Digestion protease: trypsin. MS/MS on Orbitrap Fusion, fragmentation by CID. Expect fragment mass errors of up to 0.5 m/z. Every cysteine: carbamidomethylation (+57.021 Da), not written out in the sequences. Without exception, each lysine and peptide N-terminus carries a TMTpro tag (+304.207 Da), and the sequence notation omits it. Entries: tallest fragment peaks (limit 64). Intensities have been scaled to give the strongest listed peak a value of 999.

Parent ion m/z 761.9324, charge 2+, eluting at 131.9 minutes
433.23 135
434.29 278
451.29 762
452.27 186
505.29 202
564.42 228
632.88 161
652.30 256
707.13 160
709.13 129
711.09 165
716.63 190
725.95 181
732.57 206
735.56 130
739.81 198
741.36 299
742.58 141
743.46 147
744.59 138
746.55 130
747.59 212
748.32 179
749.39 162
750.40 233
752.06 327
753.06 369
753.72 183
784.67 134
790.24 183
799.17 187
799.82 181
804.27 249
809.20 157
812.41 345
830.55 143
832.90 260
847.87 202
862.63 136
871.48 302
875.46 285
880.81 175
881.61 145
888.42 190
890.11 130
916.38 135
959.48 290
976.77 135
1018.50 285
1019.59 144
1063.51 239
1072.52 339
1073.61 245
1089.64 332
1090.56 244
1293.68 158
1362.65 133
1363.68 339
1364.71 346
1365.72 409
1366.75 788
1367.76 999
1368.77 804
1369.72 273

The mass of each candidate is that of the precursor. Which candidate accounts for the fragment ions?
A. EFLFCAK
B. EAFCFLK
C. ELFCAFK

Best fit: B

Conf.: secure
Ions assigned:
* 451.29 = y1
* 564.42 = y2
* 871.48 = y4
* 1018.50 = y5
* 1089.64 = y6
* 434.29 = b1
* 505.29 = b2
* 652.30 = b3
* 812.41 = b4
* 959.48 = b5
* 1072.52 = b6
* 433.23 = y1-H2O
* 753.06 = p-H2O++
* 452.27 = y1 M+1
* 1019.59 = y5 M+1
* 1073.61 = b6 M+1
* 1090.56 = y6 M+1